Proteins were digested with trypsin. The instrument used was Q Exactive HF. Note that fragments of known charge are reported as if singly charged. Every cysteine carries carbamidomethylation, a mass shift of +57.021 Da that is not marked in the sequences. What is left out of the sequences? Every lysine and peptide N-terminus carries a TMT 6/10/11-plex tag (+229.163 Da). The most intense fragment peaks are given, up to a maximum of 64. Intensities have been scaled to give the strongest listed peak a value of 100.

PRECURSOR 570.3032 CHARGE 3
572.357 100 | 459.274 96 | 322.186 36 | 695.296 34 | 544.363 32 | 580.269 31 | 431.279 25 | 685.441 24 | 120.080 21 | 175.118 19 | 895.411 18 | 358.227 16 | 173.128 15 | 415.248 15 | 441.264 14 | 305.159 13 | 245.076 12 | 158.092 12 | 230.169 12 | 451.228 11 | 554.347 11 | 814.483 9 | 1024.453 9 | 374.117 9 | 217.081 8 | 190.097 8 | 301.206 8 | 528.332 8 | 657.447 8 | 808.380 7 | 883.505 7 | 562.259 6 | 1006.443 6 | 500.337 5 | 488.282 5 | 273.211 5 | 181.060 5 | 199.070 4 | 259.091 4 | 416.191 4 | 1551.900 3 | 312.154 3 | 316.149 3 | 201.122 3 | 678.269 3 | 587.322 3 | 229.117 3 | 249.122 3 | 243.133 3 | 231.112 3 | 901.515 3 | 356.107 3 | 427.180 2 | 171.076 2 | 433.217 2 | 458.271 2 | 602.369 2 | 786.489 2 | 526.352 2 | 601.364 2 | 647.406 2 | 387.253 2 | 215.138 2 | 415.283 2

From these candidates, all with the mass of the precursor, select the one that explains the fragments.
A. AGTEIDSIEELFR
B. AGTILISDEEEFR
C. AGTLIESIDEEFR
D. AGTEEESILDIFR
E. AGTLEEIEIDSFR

C = AGTLIESIDEEFR.

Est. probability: 99%
Identified fragments:
572.357  b4
459.274  b3
322.186  y2
695.296  y5
544.363  a4
580.269  y4
431.279  a3
685.441  b5
120.080  imm F
175.118  y1
895.411  y7
358.227  b2
173.128  internal-SI-CO
441.264  b3-H2O
305.159  y2-NH3
245.076  internal-DE
158.092  y1-NH3
230.169  intact tag
451.228  y3
554.347  b4-H2O
814.483  b6
1024.453  y8
374.117  internal-DEE
217.081  internal-ES
301.206  b1
657.447  a5
808.380  y6
883.505  b7-H2O
562.259  y4-H2O
1006.443  y8-H2O
273.211  a1
199.070  internal-ES-H2O
259.091  internal-EE
316.149  internal-SID
201.122  internal-SI
678.269  y5-NH3
229.117  internal-ID
243.133  internal-IE
901.515  b7
356.107  internal-DEE-H2O
433.217  y3-H2O
786.489  a6
215.138  internal-TL